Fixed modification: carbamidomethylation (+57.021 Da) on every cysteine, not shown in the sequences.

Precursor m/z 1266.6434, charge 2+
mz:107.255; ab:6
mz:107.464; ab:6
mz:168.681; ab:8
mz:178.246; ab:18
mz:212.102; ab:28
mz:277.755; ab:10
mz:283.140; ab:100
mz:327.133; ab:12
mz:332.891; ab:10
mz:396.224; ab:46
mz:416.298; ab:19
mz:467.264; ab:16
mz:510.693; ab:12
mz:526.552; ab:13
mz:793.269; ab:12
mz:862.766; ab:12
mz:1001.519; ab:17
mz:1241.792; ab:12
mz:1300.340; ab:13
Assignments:
416.298 y3
212.102 b2
283.140 b3
396.224 b4
467.264 b5
Ranking:
#1 [+26.0157]-ANAIAPGFIETAM[+15.9949]TQQLSDDIRK, 0.25
#2 [+26.0157]-ANAIAP[+15.9949]GFIETAMTQQLSDDIRK, 0.15
Observed mass: 2531.272 Da

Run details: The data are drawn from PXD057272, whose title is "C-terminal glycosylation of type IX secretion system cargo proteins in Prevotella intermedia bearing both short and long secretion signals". Species of origin: Prevotella intermedia ATCC 25611 = DSM 20706. Protease for the digest: trypsin. Instrument = Orbitrap Fusion Lumos.